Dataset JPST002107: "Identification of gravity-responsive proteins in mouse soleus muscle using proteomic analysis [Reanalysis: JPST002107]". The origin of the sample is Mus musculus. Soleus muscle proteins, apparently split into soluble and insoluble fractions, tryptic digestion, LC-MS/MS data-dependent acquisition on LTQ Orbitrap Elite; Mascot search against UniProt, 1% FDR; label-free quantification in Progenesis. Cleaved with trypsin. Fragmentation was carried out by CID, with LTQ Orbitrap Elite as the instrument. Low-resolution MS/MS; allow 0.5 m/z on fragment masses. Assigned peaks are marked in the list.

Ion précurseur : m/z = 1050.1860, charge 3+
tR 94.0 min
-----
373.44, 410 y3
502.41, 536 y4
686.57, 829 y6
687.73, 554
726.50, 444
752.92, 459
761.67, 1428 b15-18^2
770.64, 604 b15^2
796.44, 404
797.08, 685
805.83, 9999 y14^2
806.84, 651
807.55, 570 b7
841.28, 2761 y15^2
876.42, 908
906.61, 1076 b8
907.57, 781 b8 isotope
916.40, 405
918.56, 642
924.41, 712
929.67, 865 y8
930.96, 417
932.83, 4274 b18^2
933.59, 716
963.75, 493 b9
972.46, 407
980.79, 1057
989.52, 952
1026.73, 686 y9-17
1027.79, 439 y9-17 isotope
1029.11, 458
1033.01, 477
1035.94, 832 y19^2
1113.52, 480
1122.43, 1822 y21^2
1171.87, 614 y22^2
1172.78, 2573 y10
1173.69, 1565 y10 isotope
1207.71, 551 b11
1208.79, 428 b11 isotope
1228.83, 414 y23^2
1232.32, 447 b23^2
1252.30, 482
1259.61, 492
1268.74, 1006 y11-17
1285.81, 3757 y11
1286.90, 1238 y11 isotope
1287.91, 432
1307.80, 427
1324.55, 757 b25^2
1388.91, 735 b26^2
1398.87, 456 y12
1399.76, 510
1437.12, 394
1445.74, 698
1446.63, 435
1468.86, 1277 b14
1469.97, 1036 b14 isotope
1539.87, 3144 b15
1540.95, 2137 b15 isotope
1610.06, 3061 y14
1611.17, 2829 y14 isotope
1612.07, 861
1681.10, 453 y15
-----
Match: YGK[Carbamidomethyl]DATNVGDEGGFAPNILENNEALELLK, 35%; or [Carbamidomethyl]-YGKDATNVGDEGGFAPNILENNEALELLK, 25%; or YGKD[Carbamidomethyl]ATNVGDEGGFAPNILENNEALELLK, 15%